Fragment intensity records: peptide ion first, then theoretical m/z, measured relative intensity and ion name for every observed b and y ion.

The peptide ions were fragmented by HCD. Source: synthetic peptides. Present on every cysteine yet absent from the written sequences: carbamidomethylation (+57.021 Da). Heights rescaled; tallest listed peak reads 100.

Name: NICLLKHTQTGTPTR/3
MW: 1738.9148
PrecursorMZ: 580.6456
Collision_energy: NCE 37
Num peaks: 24
175.119 27 y1
187.113 1 y3++
228.134 24 b2
276.167 2 y2
373.219 31 y3
388.165 19 b3
474.267 9 y4
499.754 45 y9++
501.249 7 b4
531.289 41 y5
554.800 12 b9++
563.802 24 y10++
614.333 3 b5
620.344 18 y11++
632.336 60 y6
676.886 19 y12++
756.901 69 y13++
760.395 46 y7
813.443 3 y14++
861.442 96 y8
998.501 100 y9
1108.593 2 b9
1126.596 24 y10
1239.680 10 y11

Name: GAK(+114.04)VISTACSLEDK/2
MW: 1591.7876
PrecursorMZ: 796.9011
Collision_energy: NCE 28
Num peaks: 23
147.113 3 y1
262.140 9 y2
371.204 77 b3
391.182 6 y3
470.272 62 b4
504.266 5 y4
583.356 34 b5
591.298 10 y5
670.388 6 b6
732.872 26 y12++
751.329 14 y6
768.390 4 y13++
771.436 4 b7
822.366 17 y7
842.473 3 b8
923.414 22 y8
1002.504 2 b9
1010.446 95 y9
1089.536 1 b10
1123.530 100 y10
1202.620 2 b11
1222.598 58 y11
1331.662 3 b12

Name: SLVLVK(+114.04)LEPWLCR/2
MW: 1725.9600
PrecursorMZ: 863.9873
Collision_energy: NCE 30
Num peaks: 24
175.119 6 y1
201.123 34 b2
300.192 72 b3
335.150 14 y2
413.276 48 b4
448.234 8 y3
512.344 14 b5
608.319 16 y8++
634.313 5 y4
657.853 19 y9++
714.395 14 y10++
731.366 100 y5
754.482 8 b6
763.929 7 y11++
860.408 54 y6
867.566 6 b7
973.492 72 y7
996.609 9 b8
1093.662 2 b9
1215.630 66 y8
1279.741 1 b10
1314.699 31 y9
1427.783 14 y10
1526.851 2 y11

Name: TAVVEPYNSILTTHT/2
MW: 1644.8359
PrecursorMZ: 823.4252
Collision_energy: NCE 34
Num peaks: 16
173.092 100 b2
257.124 20 y2
272.160 99 b3
358.172 10 y3
371.229 15 b4
459.220 17 y4
500.271 3 b5
572.304 20 y5
573.793 7 y10++
685.388 4 y6
772.420 6 y7
886.463 6 y8
1049.526 4 y9
1146.579 27 y10
1275.622 7 y11
1374.690 5 y12

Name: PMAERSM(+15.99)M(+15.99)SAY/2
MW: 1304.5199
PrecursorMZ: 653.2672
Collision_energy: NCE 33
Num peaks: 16
182.081 82 y1
229.101 92 b2
253.118 28 y2
300.138 26 b3
410.178 40 b7++
483.696 67 b8++
527.212 100 b9++
562.730 27 b10++
585.281 21 b5
819.349 24 b7
877.354 9 y7
966.384 13 b8
1006.397 15 y8
1077.434 62 y9
1124.453 12 b10
1208.474 30 y10